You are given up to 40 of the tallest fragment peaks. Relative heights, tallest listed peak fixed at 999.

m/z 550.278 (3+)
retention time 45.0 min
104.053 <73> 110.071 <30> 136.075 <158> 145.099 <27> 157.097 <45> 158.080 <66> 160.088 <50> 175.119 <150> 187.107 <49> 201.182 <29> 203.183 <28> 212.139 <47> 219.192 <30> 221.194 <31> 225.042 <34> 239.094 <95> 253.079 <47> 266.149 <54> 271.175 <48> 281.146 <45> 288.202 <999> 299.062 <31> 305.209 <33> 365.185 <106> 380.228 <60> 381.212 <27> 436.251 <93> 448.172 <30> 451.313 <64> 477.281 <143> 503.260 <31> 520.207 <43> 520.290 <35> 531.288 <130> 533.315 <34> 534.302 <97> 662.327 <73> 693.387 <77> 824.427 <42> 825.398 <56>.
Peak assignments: M immonium (104.053) | Y immonium (136.075) | y1 (175.119) | y5^2 (266.149) | b1 (436.251) | y5 (531.288) | y6 (662.327) | b4 (693.387) | b5 (824.427) | y7 (825.398)
Leading candidate: [iTRAQ8plex]-MISGMYMGEVAR [0.99]
Modified residues: an iTRAQ 8-plex tag on the N-terminus; Calculated monoisotopic mass: 1647.8090 Da; Cleavages seen: 6 of 11; Taxon: Penaeus vannamei; Residues whose order the peaks leave open: I2-G4, G8-A11

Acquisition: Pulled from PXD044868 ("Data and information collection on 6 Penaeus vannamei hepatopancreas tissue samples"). Sample species: Penaeus vannamei. The sample: material: hepatopancreas; treatment: white spot syndrome virus infection; time: 12 h post infection. The proteins were cleaved with trypsin. MS used: Q Exactive HF.